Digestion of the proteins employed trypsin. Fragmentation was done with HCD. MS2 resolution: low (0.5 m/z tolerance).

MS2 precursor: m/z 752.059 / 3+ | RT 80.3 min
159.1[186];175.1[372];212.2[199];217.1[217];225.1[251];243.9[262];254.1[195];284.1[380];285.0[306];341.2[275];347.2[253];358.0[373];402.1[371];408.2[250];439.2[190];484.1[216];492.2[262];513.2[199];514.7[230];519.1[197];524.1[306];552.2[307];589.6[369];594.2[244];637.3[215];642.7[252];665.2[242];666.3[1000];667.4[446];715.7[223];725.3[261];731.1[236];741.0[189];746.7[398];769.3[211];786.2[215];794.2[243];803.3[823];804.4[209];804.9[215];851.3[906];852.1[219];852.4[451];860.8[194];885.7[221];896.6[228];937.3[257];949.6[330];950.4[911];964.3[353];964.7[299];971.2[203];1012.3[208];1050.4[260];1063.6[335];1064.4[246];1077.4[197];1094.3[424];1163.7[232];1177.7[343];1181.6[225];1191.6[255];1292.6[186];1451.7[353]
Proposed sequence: LEDH[+57.0215]LEGIINIFHQYSIR (65%)
Observed mass: 2253.155 Da
Peak annotations:
175.1,y1
225.1,b2-H2O
358.0,b3
402.1,y6 2+
552.2,b4
589.6,y9 2+
665.2,b5
666.3,y5
667.4,y5 isotope
731.1,y12 2+
794.2,b6
803.3,y6
804.4,y6 isotope
851.3,b7
950.4,y7
964.3,b8
1063.6,y8
1064.4,y8 isotope
1077.4,b9
1177.7,y9
1191.6,b10
1451.7,b12